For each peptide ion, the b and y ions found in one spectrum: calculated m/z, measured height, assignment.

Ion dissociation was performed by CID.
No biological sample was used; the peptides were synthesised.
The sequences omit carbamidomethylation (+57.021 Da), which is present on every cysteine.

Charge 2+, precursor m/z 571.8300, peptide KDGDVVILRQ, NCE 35
244.129 (int. 9) (b2)
301.151 (int. 3) (b3)
303.178 (int. 11) (y2)
416.178 (int. 58) (b4)
498.795 (int. 60) (b9^2+)
507.783 (int. 22) (y9^2+)
515.246 (int. 19) (b5)
529.346 (int. 53) (y4)
614.314 (int. 17) (b6)
628.414 (int. 76) (y5)
727.482 (int. 87) (y6)
840.483 (int. 9) (b8)
842.509 (int. 8) (y7)
899.531 (int. 58) (y8)
996.584 (int. 13) (b9)
1014.558 (int. 100) (y9)

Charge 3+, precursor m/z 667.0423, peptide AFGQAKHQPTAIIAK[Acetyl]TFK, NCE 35
219.113 (int. 8) (b2)
276.134 (int. 6) (b3)
283.171 (int. 3) (y4^2+)
294.181 (int. 6) (y2)
302.166 (int. 5) (b6^2+)
370.696 (int. 3) (b7^2+)
375.231 (int. 3) (y6^2+)
395.229 (int. 13) (y3)
404.193 (int. 6) (b4)
431.773 (int. 4) (y7^2+)
434.725 (int. 56) (b8^2+)
467.292 (int. 1) (y8^2+)
475.230 (int. 7) (b5)
483.251 (int. 8) (b9^2+)
517.816 (int. 10) (y9^2+)
533.775 (int. 21) (b10^2+)
565.334 (int. 20) (y4)
566.342 (int. 88) (y10^2+)
569.294 (int. 41) (b11^2+)
603.325 (int. 26) (b6)
625.836 (int. 47) (b12^2+)
630.372 (int. 17) (y11^2+)
636.372 (int. 69) (y5)
682.378 (int. 27) (b13^2+)
698.901 (int. 11) (y12^2+)
717.896 (int. 14) (b14^2+)
740.384 (int. 10) (b7)
749.456 (int. 96) (y6)
762.948 (int. 27) (y13^2+)
798.467 (int. 29) (y14^2+)
802.949 (int. 14) (b15^2+)
853.473 (int. 10) (b16^2+)
862.540 (int. 74) (y7)
868.442 (int. 99) (b8)
891.007 (int. 100) (y16^2+)
927.007 (int. 20) (b17^2+)
933.577 (int. 57) (y8)
964.541 (int. 5) (y17^2+)
965.495 (int. 5) (b9)
1034.625 (int. 19) (y9)
1131.677 (int. 55) (y10)
1137.580 (int. 2) (b11)
1259.736 (int. 1) (y11)
1396.795 (int. 1) (y12)

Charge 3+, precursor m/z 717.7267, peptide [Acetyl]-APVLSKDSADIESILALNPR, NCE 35
272.172 (int. 16) (y2)
310.176 (int. 3) (b3)
342.214 (int. 1) (y6^2+)
386.215 (int. 36) (y3)
398.756 (int. 1) (y7^2+)
423.260 (int. 3) (b4)
456.245 (int. 1) (b9^2+)
499.299 (int. 38) (y4)
510.292 (int. 2) (b5)
513.759 (int. 2) (b10^2+)
570.336 (int. 46) (y5)
634.822 (int. 7) (b12^2+)
638.387 (int. 2) (b6)
656.367 (int. 2) (y12^2+)
678.338 (int. 9) (b13^2+)
683.420 (int. 37) (y6)
734.880 (int. 17) (b14^2+)
753.414 (int. 7) (b7)
791.422 (int. 56) (b15^2+)
796.504 (int. 4) (y7)
821.444 (int. 2) (y15^2+)
826.941 (int. 100) (b16^2+)
840.446 (int. 3) (b8)
864.960 (int. 1) (y16^2+)
883.536 (int. 49) (y8)
911.483 (int. 8) (b9)
921.502 (int. 2) (y17^2+)
940.504 (int. 7) (b18^2+)
971.036 (int. 2) (y18^2+)
1012.579 (int. 4) (y9)
1019.563 (int. 4) (y19^2+)
1026.510 (int. 10) (b10)
1139.594 (int. 5) (b11)
1268.637 (int. 5) (b12)
1355.669 (int. 1) (b13)
1468.753 (int. 1) (b14)

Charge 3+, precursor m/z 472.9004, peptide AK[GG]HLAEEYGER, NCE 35
157.595 (int. 2) (b2^2+)
175.119 (int. 9) (y1)
226.124 (int. 1) (b3^2+)
262.627 (int. 20) (y4^2+)
282.666 (int. 4) (b4^2+)
304.162 (int. 33) (y2)
314.182 (int. 5) (b2)
318.185 (int. 52) (b5^2+)
327.148 (int. 2) (y5^2+)
361.183 (int. 100) (y3)
382.706 (int. 52) (b6^2+)
391.669 (int. 4) (y6^2+)
427.188 (int. 6) (y7^2+)
447.227 (int. 40) (b7^2+)
451.241 (int. 22) (b3)
483.730 (int. 6) (y8^2+)
524.246 (int. 99) (y4)
528.759 (int. 62) (b8^2+)
552.259 (int. 33) (y9^2+)
557.270 (int. 5) (b9^2+)
564.325 (int. 14) (b4)
621.791 (int. 4) (b10^2+)
635.362 (int. 32) (b5)
653.289 (int. 57) (y5)
673.328 (int. 2) (y10^2+)
764.405 (int. 16) (b6)
782.332 (int. 44) (y6)
853.369 (int. 11) (y7)
893.448 (int. 9) (b7)
966.453 (int. 1) (y8)

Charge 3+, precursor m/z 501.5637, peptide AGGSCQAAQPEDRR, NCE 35
166.114 (int. 11) (y2^2+)
175.119 (int. 1) (y1)
186.087 (int. 3) (b3)
223.627 (int. 2) (y3^2+)
273.119 (int. 6) (b4)
331.220 (int. 5) (y2)
336.675 (int. 16) (y5^2+)
400.704 (int. 7) (y6^2+)
433.150 (int. 6) (b5)
436.223 (int. 20) (y7^2+)
471.741 (int. 80) (y8^2+)
535.771 (int. 67) (y9^2+)
561.209 (int. 2) (b6)
575.290 (int. 3) (y4)
615.786 (int. 96) (y10^2+)
632.246 (int. 4) (b7)
659.302 (int. 30) (y11^2+)
672.342 (int. 1) (y5)
687.813 (int. 100) (y12^2+)
703.283 (int. 3) (b8)
716.323 (int. 68) (y13^2+)
831.341 (int. 2) (b9)
1172.464 (int. 4) (b12)

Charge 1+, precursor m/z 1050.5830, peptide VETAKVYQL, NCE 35
330.166 (int. 2) (b3)
401.203 (int. 8) (b4)
529.298 (int. 22) (b5)
628.366 (int. 100) (b6)
650.387 (int. 14) (y5)
721.424 (int. 8) (y6)
791.430 (int. 72) (b7)
822.472 (int. 24) (y7)
919.488 (int. 85) (b8)
951.515 (int. 2) (y8)

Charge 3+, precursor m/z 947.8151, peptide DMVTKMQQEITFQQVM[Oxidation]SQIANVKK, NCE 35
275.208 (int. 3) (y2)
346.143 (int. 7) (b3)
374.276 (int. 7) (y3)
447.191 (int. 14) (b4)
488.319 (int. 24) (y4)
517.787 (int. 7) (y9^2+)
546.247 (int. 7) (b9^2+)
559.356 (int. 31) (y5)
567.321 (int. 7) (y10^2+)
575.286 (int. 10) (b5)
631.350 (int. 14) (y11^2+)
653.312 (int. 14) (b11^2+)
672.440 (int. 24) (y6)
695.380 (int. 10) (y12^2+)
706.326 (int. 28) (b6)
768.914 (int. 24) (y13^2+)
790.876 (int. 7) (b13^2+)
800.499 (int. 28) (y7)
819.438 (int. 45) (y14^2+)
834.385 (int. 24) (b7)
854.905 (int. 14) (b14^2+)
875.980 (int. 17) (y15^2+)
887.531 (int. 52) (y8)
940.501 (int. 3) (y16^2+)
962.443 (int. 14) (b8)
1004.530 (int. 31) (y17^2+)
1034.566 (int. 52) (y9)
1068.560 (int. 45) (y18^2+)
1085.502 (int. 3) (b18^2+)
1091.486 (int. 24) (b9)
1133.635 (int. 100) (y10)
1142.045 (int. 10) (b19^2+)
1177.563 (int. 10) (b20^2+)
1198.127 (int. 28) (y20^2+)
1204.570 (int. 41) (b10)
1234.585 (int. 3) (b21^2+)
1248.651 (int. 90) (y21^2+)
1261.693 (int. 31) (y11)
1284.119 (int. 10) (b22^2+)
1298.185 (int. 7) (y22^2+)
1305.618 (int. 24) (b11)
1363.706 (int. 7) (y23^2+)
1389.752 (int. 14) (y12)
1452.686 (int. 21) (b12)
1536.820 (int. 7) (y13)
1580.745 (int. 10) (b13)
1637.868 (int. 7) (y14)
1708.803 (int. 3) (b14)

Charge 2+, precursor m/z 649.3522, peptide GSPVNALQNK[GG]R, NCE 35
341.182 (int. 2) (b4)
417.257 (int. 5) (y2)
455.225 (int. 1) (b5)
479.265 (int. 5) (y7^2+)
526.262 (int. 4) (b6)
531.300 (int. 15) (y3)
577.325 (int. 100) (y9^2+)
620.841 (int. 9) (y10^2+)
639.346 (int. 3) (b7)
659.358 (int. 17) (y4)
767.405 (int. 3) (b8)
772.442 (int. 19) (y5)
843.480 (int. 12) (y6)
881.448 (int. 1) (b9)
957.522 (int. 19) (y7)
1056.591 (int. 2) (y8)
1123.585 (int. 3) (b10)

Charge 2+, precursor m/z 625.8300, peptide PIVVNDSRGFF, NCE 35
211.144 (int. 30) (b2)
310.213 (int. 36) (b3)
313.155 (int. 3) (y2)
370.176 (int. 1) (y3)
409.281 (int. 16) (b4)
441.246 (int. 7) (b8^2+)
469.756 (int. 18) (b9^2+)
471.227 (int. 4) (y8^2+)
520.762 (int. 4) (y9^2+)
523.324 (int. 7) (b5)
526.277 (int. 8) (y4)
543.291 (int. 44) (b10^2+)
577.304 (int. 6) (y10^2+)
613.309 (int. 27) (y5)
638.351 (int. 14) (b6)
725.383 (int. 3) (b7)
728.336 (int. 19) (y6)
842.379 (int. 76) (y7)
881.484 (int. 8) (b8)
938.505 (int. 10) (b9)
941.448 (int. 77) (y8)
1040.516 (int. 100) (y9)
1085.574 (int. 7) (b10)
1153.600 (int. 4) (y10)